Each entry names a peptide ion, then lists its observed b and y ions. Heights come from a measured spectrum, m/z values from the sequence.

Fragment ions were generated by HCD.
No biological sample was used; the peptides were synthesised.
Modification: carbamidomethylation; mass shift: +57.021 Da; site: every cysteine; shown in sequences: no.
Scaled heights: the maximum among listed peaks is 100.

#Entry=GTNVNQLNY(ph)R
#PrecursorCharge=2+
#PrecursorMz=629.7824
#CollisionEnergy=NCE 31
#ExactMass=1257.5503
    159.076 5 [b2]
    175.119 10 [y1]
    273.119 29 [b3]
    372.188 10 [b4]
    387.171 1 [y5^2]
    418.149 10 [y2]
    444.192 2 [y6^2]
    486.231 2 [b5]
    532.192 41 [y3]
    614.289 3 [b6]
    645.276 49 [y4]
    727.373 1 [b7]
    773.334 10 [y5]
    887.377 100 [y6]
    986.445 22 [y7]
    1100.488 9 [y8]

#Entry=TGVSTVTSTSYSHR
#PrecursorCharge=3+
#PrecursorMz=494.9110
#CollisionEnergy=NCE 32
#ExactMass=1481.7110
    159.076 54 [b2]
    175.119 17 [y1]
    200.109 2 [y3^2]
    258.145 18 [b3]
    281.640 3 [y4^2]
    312.178 9 [y2]
    325.156 5 [y5^2]
    345.177 7 [b4]
    375.680 7 [y6^2]
    399.210 31 [y3]
    419.196 9 [y7^2]
    446.225 3 [b5]
    469.720 25 [y8^2]
    519.254 17 [y9^2]
    545.293 2 [b6]
    562.273 35 [y4]
    569.778 10 [y10^2]
    613.294 27 [y11^2]
    649.305 61 [y5]
    662.828 4 [y12^2]
    691.339 4 [y13^2]
    750.353 46 [y6]
    837.385 73 [y7]
    938.433 100 [y8]
    1037.501 18 [y9]
    1138.549 4 [y10]
    1225.581 3 [y11]

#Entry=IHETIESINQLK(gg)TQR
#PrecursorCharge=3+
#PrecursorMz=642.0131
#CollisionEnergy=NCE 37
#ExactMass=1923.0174
    175.119 35 [y1]
    251.150 75 [b2]
    303.178 18 [y2]
    380.193 38 [b3]
    404.225 66 [y3]
    481.241 36 [b4]
    594.325 22 [b5]
    646.363 100 [y4]
    723.367 23 [b6]
    759.447 77 [y5]
    810.399 35 [b7]
    1001.549 78 [y7]
    1201.665 12 [y9]
    1330.707 14 [y10]

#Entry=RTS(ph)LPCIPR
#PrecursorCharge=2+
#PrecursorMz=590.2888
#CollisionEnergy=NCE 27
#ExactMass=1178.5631
    175.119 11 [y1]
    258.156 29 [b2]
    272.172 40 [y2]
    385.256 5 [y3]
    425.154 14 [b3]
    538.238 10 [b4]
    545.286 6 [y4]
    642.339 100 [y5]
    755.423 77 [y6]
    795.322 9 [b6]
    908.406 34 [b7]
    922.422 15 [y7]
    1005.459 4 [b8]
    1023.469 6 [y8]

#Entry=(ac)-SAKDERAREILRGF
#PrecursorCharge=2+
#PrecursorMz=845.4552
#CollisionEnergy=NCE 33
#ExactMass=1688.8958
    166.086 2 [y1]
    223.108 4 [y2]
    379.209 8 [y3]
    444.209 9 [b4]
    478.749 1 [b8^2]
    492.293 10 [y4]
    543.270 4 [b9^2]
    559.333 29 [y9^2]
    573.251 5 [b5]
    599.812 3 [b10^2]
    605.377 23 [y5]
    623.854 100 [y10^2]
    656.354 2 [b11^2]
    681.368 4 [y11^2]
    729.353 10 [b6]
    734.420 33 [y6]
    745.415 6 [y12^2]
    762.916 29 [b13^2]
    890.521 3 [y7]
    956.491 6 [b8]
    961.558 7 [y8]
    1311.702 2 [b11]

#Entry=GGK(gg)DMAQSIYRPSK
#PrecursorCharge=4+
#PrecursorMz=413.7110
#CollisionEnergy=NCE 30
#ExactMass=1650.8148
    115.050 25 [b2]
    147.113 17 [y1]
    234.145 6 [y2]
    236.611 3 [b4^2]
    284.164 4 [y7^3]
    302.131 2 [b5^2]
    325.685 18 [y5^2]
    331.198 20 [y3]
    357.188 13 [b3]
    382.227 15 [y6^2]
    425.743 42 [y7^2]
    441.215 3 [b11^3]
    472.215 10 [b4]
    487.299 21 [y4]
    489.772 15 [y8^2]
    513.265 5 [y12^3]
    525.291 25 [y9^2]
    590.811 5 [y10^2]
    603.255 11 [b5]
    648.324 6 [y11^2]
    650.362 100 [y5]
    674.293 7 [b6]
    763.446 28 [y6]
    850.478 63 [y7]
    978.537 4 [y8]
    1049.574 2 [y9]

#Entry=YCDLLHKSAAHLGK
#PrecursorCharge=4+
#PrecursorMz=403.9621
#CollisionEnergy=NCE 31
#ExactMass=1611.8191
    147.113 37 [y1]
    204.134 96 [y2]
    227.642 20 [y4^2]
    263.161 4 [y5^2]
    298.679 2 [y6^2]
    316.851 26 [y9^3]
    317.218 69 [y3]
    324.101 11 [b2]
    342.195 17 [y7^2]
    354.545 13 [y10^3]
    392.240 4 [y11^3]
    406.243 25 [y8^2]
    430.582 11 [y12^3]
    439.128 32 [b3]
    454.277 30 [y4]
    474.772 89 [y9^2]
    483.926 22 [y13^3]
    525.314 28 [y5]
    531.314 42 [y10^2]
    544.763 23 [b9^2]
    552.212 8 [b4]
    587.856 15 [y11^2]
    596.352 25 [y6]
    645.370 28 [y12^2]
    683.383 100 [y7]
    811.478 52 [y8]
    948.537 11 [y9]

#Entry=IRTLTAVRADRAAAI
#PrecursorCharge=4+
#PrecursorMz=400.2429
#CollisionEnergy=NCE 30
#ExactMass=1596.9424
    132.102 13 [y1]
    186.124 2 [b3^2]
    203.139 4 [y2]
    270.192 17 [b2]
    293.190 4 [b5^2]
    371.240 30 [b3]
    418.586 4 [b11^3]
    422.243 3 [y8^2]
    442.265 5 [b12^3]
    465.944 32 [b13^3]
    471.778 29 [y9^2]
    484.324 20 [b4]
    489.623 55 [b14^3]
    495.627 26 [y14^3]
    507.296 96 [y10^2]
    549.325 6 [b10^2]
    557.820 100 [y11^2]
    585.372 4 [b5]
    656.409 2 [b6]
    687.378 5 [y7]
    698.413 3 [b13^2]

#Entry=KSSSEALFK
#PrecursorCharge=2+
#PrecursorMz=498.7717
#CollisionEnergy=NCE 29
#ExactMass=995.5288
    147.113 29 [y1]
    216.134 4 [b2]
    294.181 31 [y2]
    303.166 1 [b3]
    407.265 6 [y3]
    478.302 9 [y4]
    519.241 2 [b5]
    590.278 8 [b6]
    607.345 3 [y5]
    694.377 8 [y6]
    703.362 21 [b7]
    781.409 37 [y7]
    850.430 24 [b8]
    868.441 100 [y8]

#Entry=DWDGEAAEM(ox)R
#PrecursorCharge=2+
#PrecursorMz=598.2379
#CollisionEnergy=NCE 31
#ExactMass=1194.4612
    175.119 10 [y1]
    302.114 60 [b2]
    322.154 13 [y2]
    417.140 18 [b3]
    451.197 13 [y3]
    474.162 8 [b4]
    522.234 28 [y4]
    593.271 49 [y5]
    603.205 4 [b5]
    674.242 3 [b6]
    722.314 13 [y6]
    779.335 60 [y7]
    894.362 100 [y8]

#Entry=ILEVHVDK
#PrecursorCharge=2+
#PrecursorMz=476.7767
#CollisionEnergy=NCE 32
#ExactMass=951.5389
    147.113 16 [y1]
    227.175 47 [b2]
    249.637 1 [y4^2]
    262.140 15 [y2]
    299.171 3 [y5^2]
    356.218 10 [b3]
    361.208 25 [y3]
    363.693 3 [y6^2]
    420.235 24 [y7^2]
    498.267 56 [y4]
    592.345 3 [b5]
    597.336 43 [y5]
    726.378 100 [y6]
    806.441 1 [b7]
    839.462 66 [y7]

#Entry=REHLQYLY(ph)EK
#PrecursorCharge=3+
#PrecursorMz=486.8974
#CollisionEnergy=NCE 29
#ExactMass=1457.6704
    147.113 14 [y1]
    212.109 16 [b3^2]
    268.651 10 [b4^2]
    276.155 7 [y2]
    286.151 7 [b2]
    316.638 2 [y4^2]
    332.680 76 [b5^2]
    398.170 4 [y5^2]
    414.212 26 [b6^2]
    423.210 100 [b3]
    470.754 5 [b7^2]
    518.741 3 [y7^2]
    519.185 41 [y3]
    536.294 51 [b4]
    587.271 2 [y8^2]
    592.268 12 [b8^2]
    632.269 43 [y4]
    656.790 5 [b9^2]
    664.353 23 [b5]
    795.332 82 [y5]
    827.416 9 [b6]
    940.500 2 [b7]
    1036.475 3 [y7]

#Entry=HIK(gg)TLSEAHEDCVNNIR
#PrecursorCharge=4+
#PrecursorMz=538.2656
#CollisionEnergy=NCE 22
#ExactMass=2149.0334
    175.119 3 [y1]
    247.148 2 [b3^2]
    251.150 5 [b2]
    258.648 3 [y4^2]
    288.203 7 [y2]
    297.672 3 [b4^2]
    308.182 2 [y5^2]
    354.214 26 [b5^2]
    397.730 5 [b6^2]
    402.246 23 [y3]
    459.225 4 [b11^3]
    481.881 3 [y12^3]
    493.288 2 [b3]
    512.568 20 [b12^3]
    516.289 84 [y4]
    519.576 3 [y13^3]
    545.591 3 [b13^3]
    578.762 4 [y9^2]
    583.606 6 [b14^3]
    594.336 4 [b4]
    614.280 9 [y10^2]
    630.820 3 [b10^2]
    633.971 3 [y15^3]
    671.665 3 [y16^3]
    678.802 20 [y11^2]
    688.334 9 [b11^2]
    707.420 4 [b5]
    722.318 100 [y12^2]
    768.349 86 [b12^2]
    775.388 3 [y6]
    778.860 12 [y13^2]
    817.883 13 [b13^2]
    829.384 4 [y14^2]
    890.415 5 [y7]